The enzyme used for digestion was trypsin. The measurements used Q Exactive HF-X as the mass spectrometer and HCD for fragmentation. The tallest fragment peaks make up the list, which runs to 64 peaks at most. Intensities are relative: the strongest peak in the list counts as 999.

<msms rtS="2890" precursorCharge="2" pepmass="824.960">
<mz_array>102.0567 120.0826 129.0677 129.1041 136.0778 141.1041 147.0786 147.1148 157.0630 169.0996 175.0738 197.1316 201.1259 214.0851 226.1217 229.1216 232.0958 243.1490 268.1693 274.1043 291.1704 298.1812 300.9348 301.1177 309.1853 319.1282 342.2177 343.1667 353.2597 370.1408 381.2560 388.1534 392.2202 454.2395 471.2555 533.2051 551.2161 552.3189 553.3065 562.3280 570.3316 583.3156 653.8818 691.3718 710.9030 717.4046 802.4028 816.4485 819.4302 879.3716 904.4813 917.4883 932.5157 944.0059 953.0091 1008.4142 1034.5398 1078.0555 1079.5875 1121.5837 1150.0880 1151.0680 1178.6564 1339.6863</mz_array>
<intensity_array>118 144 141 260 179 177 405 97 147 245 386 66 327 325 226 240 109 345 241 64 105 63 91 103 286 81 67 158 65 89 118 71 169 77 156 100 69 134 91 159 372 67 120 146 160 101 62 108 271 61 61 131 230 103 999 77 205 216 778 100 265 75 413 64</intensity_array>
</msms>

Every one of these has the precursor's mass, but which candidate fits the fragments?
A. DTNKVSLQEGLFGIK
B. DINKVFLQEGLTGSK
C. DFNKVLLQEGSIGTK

Candidate B, DINKVFLQEGLTGSK. b and y ions that find a matching peak: 1 for A, 15 for B and 6 for C.

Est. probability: 0.99
Peak annotations:
102.0567  imm. E
120.0826  imm. F
129.1041  y1-H2O
147.1148  y1
201.1259  a2
229.1216  b2
291.1704  y3
342.2177  int(NKV)
343.1667  b3
392.2202  y4
454.2395  b4-NH3
552.3189  b5-H2O
553.3065  b5-NH3
562.3280  y6
570.3316  b5
653.8818  y12^2+
691.3718  y7
710.9030  y13^2+
717.4046  b6
802.4028  y8-NH3
816.4485  prec-NH3^2+
819.4302  y8
932.5157  y9
1079.5875  y10
1178.6564  y11